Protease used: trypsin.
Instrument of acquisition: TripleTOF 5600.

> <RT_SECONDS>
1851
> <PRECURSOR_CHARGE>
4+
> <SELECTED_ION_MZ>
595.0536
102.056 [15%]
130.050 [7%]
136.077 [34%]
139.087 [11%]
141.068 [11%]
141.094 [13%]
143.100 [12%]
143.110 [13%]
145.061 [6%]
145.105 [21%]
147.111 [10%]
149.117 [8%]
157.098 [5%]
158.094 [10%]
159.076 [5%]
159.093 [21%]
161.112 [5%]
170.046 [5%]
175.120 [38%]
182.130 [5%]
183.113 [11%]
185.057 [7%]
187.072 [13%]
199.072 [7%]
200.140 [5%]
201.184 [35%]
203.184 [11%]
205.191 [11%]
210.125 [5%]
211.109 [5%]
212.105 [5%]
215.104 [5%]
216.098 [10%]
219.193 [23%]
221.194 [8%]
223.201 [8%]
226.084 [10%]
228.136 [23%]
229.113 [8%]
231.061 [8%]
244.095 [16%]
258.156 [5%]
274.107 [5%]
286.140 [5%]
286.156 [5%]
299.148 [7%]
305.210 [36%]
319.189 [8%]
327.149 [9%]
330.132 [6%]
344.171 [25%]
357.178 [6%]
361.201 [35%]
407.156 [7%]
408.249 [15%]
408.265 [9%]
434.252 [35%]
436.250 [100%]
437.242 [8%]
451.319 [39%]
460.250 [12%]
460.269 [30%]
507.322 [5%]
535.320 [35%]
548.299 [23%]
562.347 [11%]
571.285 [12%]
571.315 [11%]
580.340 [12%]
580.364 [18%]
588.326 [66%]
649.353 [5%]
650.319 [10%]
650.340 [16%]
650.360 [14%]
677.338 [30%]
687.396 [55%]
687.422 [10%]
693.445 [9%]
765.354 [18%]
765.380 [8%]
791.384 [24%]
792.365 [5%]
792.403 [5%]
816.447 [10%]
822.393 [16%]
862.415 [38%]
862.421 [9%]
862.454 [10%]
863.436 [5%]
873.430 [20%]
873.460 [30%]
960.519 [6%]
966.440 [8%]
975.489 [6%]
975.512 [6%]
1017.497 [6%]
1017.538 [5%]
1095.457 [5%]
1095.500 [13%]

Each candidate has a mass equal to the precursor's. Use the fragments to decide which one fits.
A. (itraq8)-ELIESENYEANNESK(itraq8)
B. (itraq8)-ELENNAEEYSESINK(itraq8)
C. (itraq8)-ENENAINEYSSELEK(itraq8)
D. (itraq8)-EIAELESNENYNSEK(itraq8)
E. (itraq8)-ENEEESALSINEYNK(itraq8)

Candidate C, (itraq8)-ENENAINEYSSELEK(itraq8).

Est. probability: 0.99
Marked peaks: y1 (451.319), y2 (580.364), y3 (693.445), b1 (434.252), b2 (548.299), b3 (677.338), b4 (791.384), b5 (862.421), b6 (975.512), y2-18 (562.347), imm(E) (102.056), imm(Y) (136.077), intact tag (305.210)